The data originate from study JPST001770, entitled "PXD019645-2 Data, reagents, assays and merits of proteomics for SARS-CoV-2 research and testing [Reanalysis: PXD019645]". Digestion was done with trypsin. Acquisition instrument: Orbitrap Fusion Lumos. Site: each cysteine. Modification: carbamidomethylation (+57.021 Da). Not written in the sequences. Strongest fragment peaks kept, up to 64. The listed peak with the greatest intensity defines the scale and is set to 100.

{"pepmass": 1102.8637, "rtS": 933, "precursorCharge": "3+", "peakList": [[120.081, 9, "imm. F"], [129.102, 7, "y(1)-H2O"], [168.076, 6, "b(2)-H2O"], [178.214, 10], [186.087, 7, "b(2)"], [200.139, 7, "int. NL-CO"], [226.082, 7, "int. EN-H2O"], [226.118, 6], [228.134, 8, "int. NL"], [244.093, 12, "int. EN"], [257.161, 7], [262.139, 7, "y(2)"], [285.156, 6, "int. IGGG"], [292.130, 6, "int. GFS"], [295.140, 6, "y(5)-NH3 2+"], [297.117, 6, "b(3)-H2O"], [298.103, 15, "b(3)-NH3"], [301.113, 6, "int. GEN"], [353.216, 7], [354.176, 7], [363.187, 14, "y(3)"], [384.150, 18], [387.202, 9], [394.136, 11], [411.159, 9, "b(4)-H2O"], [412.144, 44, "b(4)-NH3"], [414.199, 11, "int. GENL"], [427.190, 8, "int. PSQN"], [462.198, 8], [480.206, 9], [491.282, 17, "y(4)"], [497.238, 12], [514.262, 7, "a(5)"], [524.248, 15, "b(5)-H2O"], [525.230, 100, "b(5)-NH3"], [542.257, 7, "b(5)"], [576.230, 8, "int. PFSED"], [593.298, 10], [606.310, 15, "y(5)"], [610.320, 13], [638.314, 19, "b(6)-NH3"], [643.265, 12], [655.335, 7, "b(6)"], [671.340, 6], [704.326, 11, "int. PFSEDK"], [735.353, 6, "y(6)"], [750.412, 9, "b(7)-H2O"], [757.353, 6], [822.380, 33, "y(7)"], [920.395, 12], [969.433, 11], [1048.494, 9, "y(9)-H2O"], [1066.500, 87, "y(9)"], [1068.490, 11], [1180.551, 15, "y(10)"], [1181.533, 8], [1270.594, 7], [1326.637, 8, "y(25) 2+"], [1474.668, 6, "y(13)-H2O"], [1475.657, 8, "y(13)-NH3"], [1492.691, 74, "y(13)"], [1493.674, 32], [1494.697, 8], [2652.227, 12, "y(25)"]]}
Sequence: QGENLILGFSIGGGIDQDPSQNPFSEDKTDK
How sure: 90%
Modifications: none; Chemical formula: C142H220N38O53; Calculated mass: 3305.5688 Da; Mass error: +0.1 ppm; Explained intensity: 74%; Observed mass: 3305.569 Da; Stretches of unproven order: Q1-G2, E3-L5, L7-D18, P19-Q21, P23-F24, D30-K31